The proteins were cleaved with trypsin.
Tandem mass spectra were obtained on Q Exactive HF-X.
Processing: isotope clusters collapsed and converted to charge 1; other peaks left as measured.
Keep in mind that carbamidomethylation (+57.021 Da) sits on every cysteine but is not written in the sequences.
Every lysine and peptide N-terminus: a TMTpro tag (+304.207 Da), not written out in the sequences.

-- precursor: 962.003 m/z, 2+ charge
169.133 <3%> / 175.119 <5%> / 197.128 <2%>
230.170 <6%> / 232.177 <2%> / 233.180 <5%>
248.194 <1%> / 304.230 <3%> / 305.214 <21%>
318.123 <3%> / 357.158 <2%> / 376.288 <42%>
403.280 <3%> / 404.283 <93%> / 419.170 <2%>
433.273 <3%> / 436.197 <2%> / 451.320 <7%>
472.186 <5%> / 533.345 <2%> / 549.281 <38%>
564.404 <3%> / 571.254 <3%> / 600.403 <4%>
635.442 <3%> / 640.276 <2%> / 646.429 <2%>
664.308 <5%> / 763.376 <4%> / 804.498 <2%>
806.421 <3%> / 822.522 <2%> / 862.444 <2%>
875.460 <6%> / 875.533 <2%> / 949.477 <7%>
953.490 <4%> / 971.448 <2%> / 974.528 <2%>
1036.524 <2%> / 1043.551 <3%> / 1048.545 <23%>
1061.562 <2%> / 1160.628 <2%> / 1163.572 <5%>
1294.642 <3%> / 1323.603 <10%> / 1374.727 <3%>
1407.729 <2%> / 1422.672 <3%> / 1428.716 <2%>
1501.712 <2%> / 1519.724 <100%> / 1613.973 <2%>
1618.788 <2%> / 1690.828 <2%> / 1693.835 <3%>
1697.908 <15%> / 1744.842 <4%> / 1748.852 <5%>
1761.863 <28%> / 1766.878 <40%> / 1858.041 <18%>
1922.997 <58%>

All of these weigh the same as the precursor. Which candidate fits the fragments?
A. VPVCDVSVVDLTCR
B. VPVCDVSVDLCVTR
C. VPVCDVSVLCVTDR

VPVCDVSVVDLTCR, candidate A. The counts of b and y ions that match are 19 for A, 15 for B and 15 for C.

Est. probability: 99%
Annotation:
  175.119 y1
  436.197 y3
  549.281 y4
  664.308 y5
  763.376 y6
  862.444 y7
  949.477 y8
  1048.545 y9
  1163.572 y10
  1323.603 y11
  1422.672 y12
  1519.724 y13
  404.283 b1
  600.403 b3
  875.460 b5
  974.528 b6
  1061.562 b7
  1160.628 b8
  1374.727 b10
  318.123 y2-NH3
  419.170 y3-NH3
  1501.712 y13-H2O
  1043.551 b7-H2O
  376.288 a1
  953.490 parent-NH3++
  1922.997 parent
  169.133 internal PV-CO
  197.128 internal PV
  357.158 internal PVC
  472.186 internal PVCD
  571.254 internal PVCDV
  305.214 whole tag